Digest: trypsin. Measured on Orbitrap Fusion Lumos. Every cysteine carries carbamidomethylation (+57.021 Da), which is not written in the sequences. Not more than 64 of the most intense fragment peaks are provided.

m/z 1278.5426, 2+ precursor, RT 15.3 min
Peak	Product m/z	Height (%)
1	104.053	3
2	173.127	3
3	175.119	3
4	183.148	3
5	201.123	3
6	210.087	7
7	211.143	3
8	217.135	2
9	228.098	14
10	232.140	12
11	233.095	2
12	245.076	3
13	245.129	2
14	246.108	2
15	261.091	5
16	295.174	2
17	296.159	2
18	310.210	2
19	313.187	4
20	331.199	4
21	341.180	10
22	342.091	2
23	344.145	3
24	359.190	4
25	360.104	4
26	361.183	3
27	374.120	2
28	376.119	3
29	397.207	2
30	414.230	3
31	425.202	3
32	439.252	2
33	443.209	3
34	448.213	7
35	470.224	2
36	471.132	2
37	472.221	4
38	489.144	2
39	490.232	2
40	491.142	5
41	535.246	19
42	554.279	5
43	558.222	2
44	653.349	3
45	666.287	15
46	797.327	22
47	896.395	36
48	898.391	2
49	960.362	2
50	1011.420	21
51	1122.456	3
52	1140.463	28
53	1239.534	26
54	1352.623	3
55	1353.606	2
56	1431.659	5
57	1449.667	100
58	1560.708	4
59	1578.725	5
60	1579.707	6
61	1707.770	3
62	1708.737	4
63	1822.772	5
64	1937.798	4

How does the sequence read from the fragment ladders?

The neutral mass is 2555.071 Da for the 2+ precursor at m/z 1278.5426.

y ions, from the C-terminus, starting at water plus a proton (19.018):
y1 175.119: +156.101 = R
y2 232.140: +57.021 = G
y3 361.183: +129.043 = E
y4 448.213: +87.030 = S
y5 535.246: +87.033 = S
y6 666.287: +131.041 = M
y7 797.327: +131.040 = M
y8 896.395: +99.068 = V
y9 1011.420: +115.025 = D
y10 1140.463: +129.043 = E
y11 1239.534: +99.071 = V
y12 1352.623: +113.089 = L/I
y13 1449.667: +97.044 = P
y14 1578.725: +129.058 = E
y15 1707.770: +129.045 = E
Going from the last y ion to the whole peptide (MH+): 848.31 = unidentified residues

The b series is read from the N-terminus and starts from a proton (1.007):
b ion 246.108: +245.101 = maybe M + N; order not shown
b ion 359.190: +113.082 = L/I
b ion 490.232: +131.042 = M

b 490.232 plus y 1707.770 differs from the neutral mass plus two protons by 359.08 = unidentified residues

Reading, N- to C-terminus: <gap 245.101>LM<gap 359.08>EEPLVEDVMMSSEGR (unresolved stretches are given as masses). I and L are not distinguished.

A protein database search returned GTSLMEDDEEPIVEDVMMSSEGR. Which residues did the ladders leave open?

245.101 = GTS (calculated 245.101)
359.08 = EDD (calculated 359.096)
Peptide mass: 2555.071 Da (calculated).

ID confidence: high
Peak assignments: 175.119 y1+; 232.140 y2+; 361.183 y3+; 448.213 y4+; 535.246 y5+; 666.287 y6+; 797.327 y7+; 896.395 y8+; 1011.420 y9+; 1140.463 y10+; 1239.534 y11+; 1352.623 y12+; 1449.667 y13+; 1578.725 y14+; 1707.770 y15+; 1822.772 y16+; 1937.798 y17+; 246.108 b3+; 359.190 b4+; 490.232 b5+; 1122.456 y10-H2O+; 1431.659 y13-H2O+; 1560.708 y14-H2O+; 228.098 b3-H2O+; 341.180 b4-H2O+; 472.221 b5-H2O+; 960.362 b9-H2O+; 331.199 a4+; 173.127 internal SL-CO; 183.148 internal PI-CO; 201.123 internal SL; 211.143 internal PI; 217.135 internal LM-CO; 233.095 internal ME-CO; 245.076 internal ED; 245.129 internal LM; 261.091 internal ME; 310.210 internal PIV; 342.091 internal EDD-H2O; 344.145 internal VED; 360.104 internal EDD; 374.120 internal DEE; 376.119 internal MED; 439.252 internal EPIV; 489.144 internal EDDE; 491.142 internal MEDD; 554.279 internal PIVED; 653.349 internal PIVEDV; 104.053 imm(M)